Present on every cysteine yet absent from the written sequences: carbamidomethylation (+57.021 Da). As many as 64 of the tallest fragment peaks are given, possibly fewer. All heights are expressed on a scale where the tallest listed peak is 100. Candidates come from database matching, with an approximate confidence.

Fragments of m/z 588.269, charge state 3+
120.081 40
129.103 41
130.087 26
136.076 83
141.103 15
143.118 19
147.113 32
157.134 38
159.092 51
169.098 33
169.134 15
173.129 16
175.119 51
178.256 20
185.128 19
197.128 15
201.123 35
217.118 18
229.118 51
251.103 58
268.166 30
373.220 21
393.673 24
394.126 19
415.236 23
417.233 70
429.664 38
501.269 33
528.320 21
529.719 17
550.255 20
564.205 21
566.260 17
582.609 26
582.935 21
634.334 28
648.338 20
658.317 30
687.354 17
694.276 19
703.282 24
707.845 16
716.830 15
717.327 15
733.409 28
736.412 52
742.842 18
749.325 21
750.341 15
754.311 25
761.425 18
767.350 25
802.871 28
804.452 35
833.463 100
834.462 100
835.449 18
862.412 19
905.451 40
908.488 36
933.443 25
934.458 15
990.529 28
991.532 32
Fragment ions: y1 +R at 175.119, y4 +EFD at 566.260, y6 +GM at 754.311, y12^2 at 716.830, y13^2 +T at 767.350, y14^2 +A at 802.871, immonium F at 120.081, y12^2 M+1 at 717.327
Call: GTATTVEVVEGMEFDR + a sodium ion in place of a proton (+21.982 Da) (site open)
Estimated confidence: 40%
Also possible: GSGYTFTDYAMHWVK (prob. 5%); other (prob. 55%)
Measured neutral mass: 1761.785 Da

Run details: The sample comes from Moorella thermoacetica ATCC 39073. Proteins extracted with 1% SDS and 8 M urea, sonicated, trypsin digested, C18 spin column cleanup; EASY-nano-LC 1200 coupled to Orbitrap Fusion Lumos, DDA, label-free. Conditions of this sample: strain: ATCC 39073. Proteolysis was carried out with trypsin. Mass spectrometer Orbitrap Fusion Lumos, fragmentation HCD.